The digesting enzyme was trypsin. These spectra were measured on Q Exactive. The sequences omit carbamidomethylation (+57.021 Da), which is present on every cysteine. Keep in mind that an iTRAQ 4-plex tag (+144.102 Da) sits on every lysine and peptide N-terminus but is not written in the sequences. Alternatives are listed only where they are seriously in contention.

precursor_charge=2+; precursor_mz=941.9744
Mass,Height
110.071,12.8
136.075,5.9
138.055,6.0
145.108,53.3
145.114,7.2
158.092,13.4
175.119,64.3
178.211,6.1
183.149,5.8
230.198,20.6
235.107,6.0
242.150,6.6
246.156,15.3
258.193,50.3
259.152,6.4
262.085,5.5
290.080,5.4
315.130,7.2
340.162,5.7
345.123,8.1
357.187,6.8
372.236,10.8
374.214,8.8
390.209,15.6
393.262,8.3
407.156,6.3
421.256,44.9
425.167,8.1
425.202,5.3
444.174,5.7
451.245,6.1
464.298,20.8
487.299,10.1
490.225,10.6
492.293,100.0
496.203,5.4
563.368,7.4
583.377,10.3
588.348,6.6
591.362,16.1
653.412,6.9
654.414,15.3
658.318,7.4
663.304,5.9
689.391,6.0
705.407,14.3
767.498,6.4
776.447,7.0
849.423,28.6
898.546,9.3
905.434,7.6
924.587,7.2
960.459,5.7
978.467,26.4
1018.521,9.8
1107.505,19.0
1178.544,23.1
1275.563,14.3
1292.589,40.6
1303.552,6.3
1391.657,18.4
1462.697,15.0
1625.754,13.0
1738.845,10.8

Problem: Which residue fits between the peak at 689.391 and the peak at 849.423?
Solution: A residue mass of 160.031, that of cysteine (C) with carbamidomethylation, matches the observed gap of 160.032.

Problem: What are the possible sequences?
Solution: LYAVNAEECTTLQAR
Estimated confidence: near certain

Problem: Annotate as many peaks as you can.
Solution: y1+ at 175.119, y2+ at 246.156, y3+ at 374.214, y4+ at 487.299, y5+ at 588.348, y6+ at 689.391, y7+ at 849.423, y8+ at 978.467, y9+ at 1107.505, y10+ at 1178.544, y11+ at 1292.589, y12+ at 1391.657, y13+ at 1462.697, y14+ at 1625.754, b1+ at 258.193, b2+ at 421.256, b3+ at 492.293, b4+ at 591.362, b5+ at 705.407, b6+ at 776.447, y1-NH3+ at 158.092, y3-NH3+ at 357.187, y8-H2O+ at 960.459, y11-NH3+ at 1275.563, a1+ at 230.198, a2+ at 393.262, a3+ at 464.298, a4+ at 563.368, int YA at 235.107, int LQ at 242.150, int CT at 262.085, int EC at 290.080, int NAE at 315.130, int NAEE at 444.174, imm(Y) at 136.075, whole tag at 145.108

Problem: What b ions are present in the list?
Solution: b1, b2, b3, b4, b5 and b6.